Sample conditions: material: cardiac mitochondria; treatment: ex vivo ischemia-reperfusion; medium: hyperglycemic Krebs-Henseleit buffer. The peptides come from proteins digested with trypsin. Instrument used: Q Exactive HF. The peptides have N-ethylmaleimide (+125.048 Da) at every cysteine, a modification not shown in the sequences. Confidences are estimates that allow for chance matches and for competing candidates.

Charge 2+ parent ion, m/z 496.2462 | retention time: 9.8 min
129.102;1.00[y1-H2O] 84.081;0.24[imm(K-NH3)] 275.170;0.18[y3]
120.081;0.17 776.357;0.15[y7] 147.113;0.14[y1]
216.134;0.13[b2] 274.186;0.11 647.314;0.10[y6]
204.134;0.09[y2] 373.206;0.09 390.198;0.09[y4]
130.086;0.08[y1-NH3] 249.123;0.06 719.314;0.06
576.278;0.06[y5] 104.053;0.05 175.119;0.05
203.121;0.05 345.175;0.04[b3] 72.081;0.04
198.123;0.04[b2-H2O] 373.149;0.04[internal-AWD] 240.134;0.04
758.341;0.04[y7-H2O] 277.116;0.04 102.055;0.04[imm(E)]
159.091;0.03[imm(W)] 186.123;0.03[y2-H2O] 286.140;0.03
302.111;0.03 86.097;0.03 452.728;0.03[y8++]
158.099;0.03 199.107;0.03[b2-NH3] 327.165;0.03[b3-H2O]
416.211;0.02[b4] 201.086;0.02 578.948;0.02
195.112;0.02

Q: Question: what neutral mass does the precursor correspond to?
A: Using (m/z − 1.00728) × 2, the mass is 990.478 Da.

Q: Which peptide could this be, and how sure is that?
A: SKEAWDAGK
Confidence: firm

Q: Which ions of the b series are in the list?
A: b2, b3 and b4.